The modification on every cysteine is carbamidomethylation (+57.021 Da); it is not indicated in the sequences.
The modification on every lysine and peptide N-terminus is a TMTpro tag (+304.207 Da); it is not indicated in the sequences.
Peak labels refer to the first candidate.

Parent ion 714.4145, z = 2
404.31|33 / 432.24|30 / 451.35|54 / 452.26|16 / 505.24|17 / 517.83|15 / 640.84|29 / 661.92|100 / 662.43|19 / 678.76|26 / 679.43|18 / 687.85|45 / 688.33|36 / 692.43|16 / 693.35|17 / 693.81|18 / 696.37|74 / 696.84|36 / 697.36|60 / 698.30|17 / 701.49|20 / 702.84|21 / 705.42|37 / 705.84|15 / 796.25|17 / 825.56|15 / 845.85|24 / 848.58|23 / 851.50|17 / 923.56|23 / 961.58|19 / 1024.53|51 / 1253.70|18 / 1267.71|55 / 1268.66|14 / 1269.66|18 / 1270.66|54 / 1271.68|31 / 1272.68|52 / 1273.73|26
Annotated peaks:
404.31  b1
505.24  b2
701.49  b4
705.42  precursor-H2O++
848.58  b5
923.56  y7
961.58  b6
1024.53  y8
1253.70  b8
Assignment: VTPVFLYER
How sure: 0.99
Also possible: -
Modifications: only the fixed ones; Precursor error: -0.0 ppm; Explained intensity: 20%; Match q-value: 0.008; Source protein: Multiple sugar ABC transporter, membrane-spanning permease protein MsmF (KY5_6174, A0A291QHX3); Position in protein: 278-286; Species: Streptomyces formicae

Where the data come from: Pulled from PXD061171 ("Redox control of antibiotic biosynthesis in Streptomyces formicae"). This one is from Streptomyces formicae. The sample: material: whole-cell biomass; medium: SFM agar; time: 5 days growth. Digest: trypsin. The fragmentation method was CID, and the measurements were made on Orbitrap Eclipse. Fragments were measured at unit resolution, so match them within 0.5 m/z.